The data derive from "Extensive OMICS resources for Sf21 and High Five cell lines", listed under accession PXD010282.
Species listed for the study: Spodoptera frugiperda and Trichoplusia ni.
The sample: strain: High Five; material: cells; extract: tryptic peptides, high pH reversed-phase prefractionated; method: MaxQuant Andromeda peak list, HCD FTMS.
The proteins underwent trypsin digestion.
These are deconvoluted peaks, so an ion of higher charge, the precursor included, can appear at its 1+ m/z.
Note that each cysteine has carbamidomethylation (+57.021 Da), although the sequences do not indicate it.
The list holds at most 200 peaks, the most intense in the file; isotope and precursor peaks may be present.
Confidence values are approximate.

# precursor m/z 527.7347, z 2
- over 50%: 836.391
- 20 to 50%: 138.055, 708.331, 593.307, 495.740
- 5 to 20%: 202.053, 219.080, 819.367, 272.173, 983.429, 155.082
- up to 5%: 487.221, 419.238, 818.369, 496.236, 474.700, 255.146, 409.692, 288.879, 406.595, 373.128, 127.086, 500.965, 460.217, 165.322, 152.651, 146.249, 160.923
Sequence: AM(+15.99)QDSSFPR
Confidence in the match: 99%
PTMs: oxidation on M2
Organism: Trichoplusia ni
Residues the ladder does not order: P8-R9
Peak identities: 836.391 (y7), 708.331 (y6), 593.307 (y5), 495.740 (prec-CH4SO²⁺), 219.080 (b2), 819.367 (y7-NH3), 272.173 (y2), 983.429 (y8), 155.082 (b2-CH4SO), 419.238 (y3), 255.146 (y2-NH3), 409.692 (y7-H2O²⁺)